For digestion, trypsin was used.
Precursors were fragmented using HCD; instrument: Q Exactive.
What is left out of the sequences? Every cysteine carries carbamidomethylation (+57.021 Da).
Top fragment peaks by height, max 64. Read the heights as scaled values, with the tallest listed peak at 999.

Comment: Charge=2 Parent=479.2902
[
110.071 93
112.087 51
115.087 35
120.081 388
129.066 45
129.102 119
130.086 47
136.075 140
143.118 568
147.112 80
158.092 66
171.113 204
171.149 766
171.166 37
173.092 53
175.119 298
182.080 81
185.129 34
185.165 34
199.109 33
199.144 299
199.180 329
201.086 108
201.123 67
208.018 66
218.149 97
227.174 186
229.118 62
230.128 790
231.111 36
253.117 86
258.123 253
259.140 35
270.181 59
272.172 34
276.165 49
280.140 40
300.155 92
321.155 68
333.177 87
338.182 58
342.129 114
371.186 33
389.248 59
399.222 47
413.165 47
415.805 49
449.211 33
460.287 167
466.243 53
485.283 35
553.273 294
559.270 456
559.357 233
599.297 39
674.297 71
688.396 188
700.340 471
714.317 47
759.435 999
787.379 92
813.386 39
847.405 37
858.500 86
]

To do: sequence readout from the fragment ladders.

The precursor is at m/z 479.2902, its charge is 2+, and its neutral mass is 956.566 Da.

y series, read from the C-terminus, beginning at water plus a proton (19.018):
y1 175.119: +156.101 = R
y2 276.165: +101.046 = T
y3 389.248: +113.083 = L/I
y4 460.287: +71.039 = A
y5 559.357: +99.070 = V
y6 688.396: +129.039 = E
y7 759.435: +71.039 = A
y8 858.500: +99.065 = V
Last y ion to whole peptide (MH+): 99.07 = V

We read the b series from the N-terminus, starting from a proton (1.007):
b2 199.144: +198.137 = maybe V + V
b3 270.181: +71.037 = A
b4 399.222: +129.041 = E

Record: peptide VVAEVALTR, matched; mass 956.565 Da, calculated. Note that the steps do not separate L from I.

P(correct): 0.99
Interpreted peaks: [(759.435, "y7"), (171.149, "a2"), (199.144, "b2"), (175.119, "y1"), (559.357, "y5"), (688.396, "y6"), (460.287, "y4"), (300.155, "int VAE"), (858.500, "y8"), (158.092, "y1-NH3"), (389.248, "y3"), (270.181, "b3"), (112.087, "immonium R-NH3"), (276.165, "y2"), (399.222, "b4"), (259.140, "y2-NH3")]